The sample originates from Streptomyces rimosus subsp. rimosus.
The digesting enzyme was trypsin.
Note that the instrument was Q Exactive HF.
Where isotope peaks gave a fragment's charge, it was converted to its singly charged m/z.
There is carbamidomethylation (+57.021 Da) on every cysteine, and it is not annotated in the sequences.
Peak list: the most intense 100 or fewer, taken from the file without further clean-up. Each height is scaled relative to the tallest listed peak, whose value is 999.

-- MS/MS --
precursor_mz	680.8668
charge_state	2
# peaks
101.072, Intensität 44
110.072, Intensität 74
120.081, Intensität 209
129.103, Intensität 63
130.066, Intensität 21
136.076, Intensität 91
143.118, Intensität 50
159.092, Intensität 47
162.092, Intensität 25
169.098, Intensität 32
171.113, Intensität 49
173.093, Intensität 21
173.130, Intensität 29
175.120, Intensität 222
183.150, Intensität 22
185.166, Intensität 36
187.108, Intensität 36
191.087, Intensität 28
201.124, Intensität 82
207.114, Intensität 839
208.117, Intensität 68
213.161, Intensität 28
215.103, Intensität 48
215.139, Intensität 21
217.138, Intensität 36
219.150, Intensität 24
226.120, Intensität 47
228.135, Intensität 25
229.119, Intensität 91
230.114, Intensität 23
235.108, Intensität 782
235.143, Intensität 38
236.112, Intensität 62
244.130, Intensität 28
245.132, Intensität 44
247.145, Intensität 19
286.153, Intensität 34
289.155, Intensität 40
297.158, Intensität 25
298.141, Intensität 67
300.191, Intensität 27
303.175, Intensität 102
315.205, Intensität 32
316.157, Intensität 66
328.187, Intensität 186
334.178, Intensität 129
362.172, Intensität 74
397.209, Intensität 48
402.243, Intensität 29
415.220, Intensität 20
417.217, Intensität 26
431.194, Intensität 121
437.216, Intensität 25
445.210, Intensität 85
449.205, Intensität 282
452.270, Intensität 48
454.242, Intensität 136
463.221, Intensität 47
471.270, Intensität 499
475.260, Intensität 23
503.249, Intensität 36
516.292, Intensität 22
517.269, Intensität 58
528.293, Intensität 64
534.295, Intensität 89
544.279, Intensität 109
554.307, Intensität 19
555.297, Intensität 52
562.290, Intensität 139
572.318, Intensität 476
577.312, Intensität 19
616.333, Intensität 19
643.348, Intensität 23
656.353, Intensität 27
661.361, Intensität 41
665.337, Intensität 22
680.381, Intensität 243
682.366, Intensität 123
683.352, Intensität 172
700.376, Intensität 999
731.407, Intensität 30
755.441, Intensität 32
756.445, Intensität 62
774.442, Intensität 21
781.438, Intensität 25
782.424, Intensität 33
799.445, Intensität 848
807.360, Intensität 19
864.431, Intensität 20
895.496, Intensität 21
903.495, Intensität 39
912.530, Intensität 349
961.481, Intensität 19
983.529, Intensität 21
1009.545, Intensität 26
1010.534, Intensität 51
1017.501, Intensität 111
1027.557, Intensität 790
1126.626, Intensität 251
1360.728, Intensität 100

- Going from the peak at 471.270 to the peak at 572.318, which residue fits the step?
  Spacing 101.048 -> threonine (T), residue mass 101.048.

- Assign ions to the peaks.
  - 175.120: y1+ +R
- 303.175: y2+ +Q
- 471.270: y4+ +PA
- 572.318: y5+ +T
- 700.376: y6+ +Q
- 799.445: y7+ +V
- 912.530: y8+ +L
- 1027.557: y9+ +D
- 1126.626: y10+ +V
- 235.108: b2+ +SF
- 334.178: b3+ +V
- 449.205: b4+ +D
- 562.290: b5+ +L
- 661.361: b6+ +V
- 286.153: y2-NH3+
- 454.242: y4-NH3+
- 554.307: y5-H2O+
- 683.352: y6-NH3+
- 781.438: y7-H2O+
- 782.424: y7-NH3+
- 895.496: y8-NH3+
- 1009.545: y9-H2O+
- 1010.534: y9-NH3+
- 431.194: b4-H2O+
- 544.279: b5-H2O+
- 643.348: b6-H2O+
- 207.114: a2+
- 534.295: a5+
- 1360.728: parent+
- 169.098: PA internal
- 185.166: LV-CO internal
- 187.108: VD-CO internal
- 201.124: DL-CO internal
- 213.161: LV internal
- 215.103: VD internal
- 219.150: FV-CO internal
- 228.135: VQ internal
- 229.119: DL internal
- 230.114: QT internal
- 247.145: FV internal
- 297.158: PAQ internal
- 328.187: VDL internal
- 362.172: FVD internal
- 475.260: FVDL internal
- 101.072: imm(Q)
- 120.081: imm(F)
- 208.117: a2+ 13C
- 236.112: b2+ 13C

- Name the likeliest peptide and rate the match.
  - SFVDLVQTPAQR, probability 99%